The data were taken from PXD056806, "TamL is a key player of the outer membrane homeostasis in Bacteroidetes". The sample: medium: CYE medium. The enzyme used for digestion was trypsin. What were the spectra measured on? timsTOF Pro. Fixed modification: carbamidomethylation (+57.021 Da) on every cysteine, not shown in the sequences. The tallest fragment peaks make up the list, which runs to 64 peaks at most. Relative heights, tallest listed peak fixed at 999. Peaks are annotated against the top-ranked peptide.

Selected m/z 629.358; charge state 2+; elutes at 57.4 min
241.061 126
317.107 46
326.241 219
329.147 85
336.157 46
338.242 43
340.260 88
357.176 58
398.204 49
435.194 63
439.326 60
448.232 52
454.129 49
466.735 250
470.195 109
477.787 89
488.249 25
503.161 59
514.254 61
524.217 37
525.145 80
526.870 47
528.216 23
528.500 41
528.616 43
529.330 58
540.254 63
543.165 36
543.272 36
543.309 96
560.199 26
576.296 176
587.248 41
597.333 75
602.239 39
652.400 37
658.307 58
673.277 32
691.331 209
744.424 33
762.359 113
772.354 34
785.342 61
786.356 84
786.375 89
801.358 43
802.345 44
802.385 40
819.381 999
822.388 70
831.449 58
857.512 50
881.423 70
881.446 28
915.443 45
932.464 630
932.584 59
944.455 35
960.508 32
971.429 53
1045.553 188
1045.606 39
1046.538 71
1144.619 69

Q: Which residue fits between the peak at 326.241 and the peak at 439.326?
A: They sit 113.085 apart, and that matches leucine or isoleucine (L/I) (residue mass 113.084).

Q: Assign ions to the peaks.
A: 317.11 [DSN internal]; 326.24 [b(3)]; 357.18 [IGAD internal]; 439.33 [b(4)]; 466.74 [y(9)++]; 576.30 [y(5)]; 762.36 [y(7)]; 819.38 [y(8)]; 915.44 [y(9)-NH3]; 932.46 [y(9)]; 1045.55 [y(10)]; 1144.62 [y(11)]

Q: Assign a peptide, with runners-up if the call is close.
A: LVLIGADSNDIK (prob. 99%)

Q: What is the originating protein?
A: Candidate alpha-glycosyltransferase Glycosyltransferase family 4 (Fjoh_0299, A5FN87), residues 228 to 239.